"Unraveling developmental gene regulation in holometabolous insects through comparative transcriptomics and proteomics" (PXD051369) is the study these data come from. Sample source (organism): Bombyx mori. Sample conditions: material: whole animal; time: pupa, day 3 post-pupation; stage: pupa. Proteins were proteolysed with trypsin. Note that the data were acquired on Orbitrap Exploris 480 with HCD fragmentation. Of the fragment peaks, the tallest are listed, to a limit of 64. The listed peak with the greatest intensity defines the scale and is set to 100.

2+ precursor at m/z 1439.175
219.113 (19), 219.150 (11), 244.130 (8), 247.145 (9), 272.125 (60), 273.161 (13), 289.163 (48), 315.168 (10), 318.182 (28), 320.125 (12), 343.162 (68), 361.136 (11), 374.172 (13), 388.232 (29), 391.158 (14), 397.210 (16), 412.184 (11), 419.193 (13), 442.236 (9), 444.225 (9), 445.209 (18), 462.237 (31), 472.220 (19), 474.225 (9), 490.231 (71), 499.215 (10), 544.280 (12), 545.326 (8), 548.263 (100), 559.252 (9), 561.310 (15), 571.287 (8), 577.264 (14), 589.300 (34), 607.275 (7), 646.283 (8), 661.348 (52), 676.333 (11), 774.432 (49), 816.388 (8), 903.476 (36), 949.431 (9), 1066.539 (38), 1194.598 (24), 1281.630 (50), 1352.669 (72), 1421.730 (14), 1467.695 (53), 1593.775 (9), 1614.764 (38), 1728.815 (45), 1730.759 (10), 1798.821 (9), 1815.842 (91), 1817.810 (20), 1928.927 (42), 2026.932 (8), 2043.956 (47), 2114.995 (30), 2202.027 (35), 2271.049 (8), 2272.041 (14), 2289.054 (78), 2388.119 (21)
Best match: GDVAFVSSADLSNFDASQYELLC(cam)VNR [99%]
Mods: carbamidomethylation on C23
Elemental formula: C124H189N33O44S
Calculated mass: 2876.3287 Da
Matched intensity: 84%
Cleavages seen: 22 of 25
Protein match: Transferrin (692564, O97158)
Protein positions: 557-582
Species: Bombyx mori
Measured neutral mass: 2876.335 Da
Residues the ladder does not order: G1-V3, N25-R26
Fragment ions:
219.113 19 int(AF)
219.150 11 int(FV-CO)
244.130 8 a3
247.145 9 int(FV)
272.125 60 b3
273.161 13 unassigned
289.163 48 y2
315.168 10 a4
318.182 28 int(VAF)
320.125 12 unassigned
343.162 68 b4
361.136 11 int(SSAD)
374.172 13 unassigned
388.232 29 y3
391.158 14 unassigned
397.210 16 unassigned
412.184 11 unassigned
419.193 13 unassigned
442.236 9 unassigned
444.225 9 unassigned
445.209 18 unassigned
462.237 31 a5
472.220 19 b5-H2O
474.225 9 unassigned
490.231 71 b5
499.215 10 unassigned
544.280 12 unassigned
545.326 8 unassigned
548.263 100 y4
559.252 9 unassigned
561.310 15 unassigned
571.287 8 b6-H2O
577.264 14 unassigned
589.300 34 b6
607.275 7 unassigned
646.283 8 unassigned
661.348 52 y5
676.333 11 b7
774.432 49 y6
816.388 8 b9-H2O
903.476 36 y7
949.431 9 b10
1066.539 38 y8
1194.598 24 y9
1281.630 50 y10
1352.669 72 y11
1421.730 14 unassigned
1467.695 53 y12
1593.775 9 unassigned
1614.764 38 y13
1728.815 45 y14
1730.759 10 unassigned
1798.821 9 y15-NH3
1815.842 91 y15
1817.810 20 unassigned
1928.927 42 y16
2026.932 8 y17-NH3
2043.956 47 y17
2114.995 30 y18
2202.027 35 y19
2271.049 8 y20-H2O
2272.041 14 y20-NH3
2289.054 78 y20
2388.119 21 y21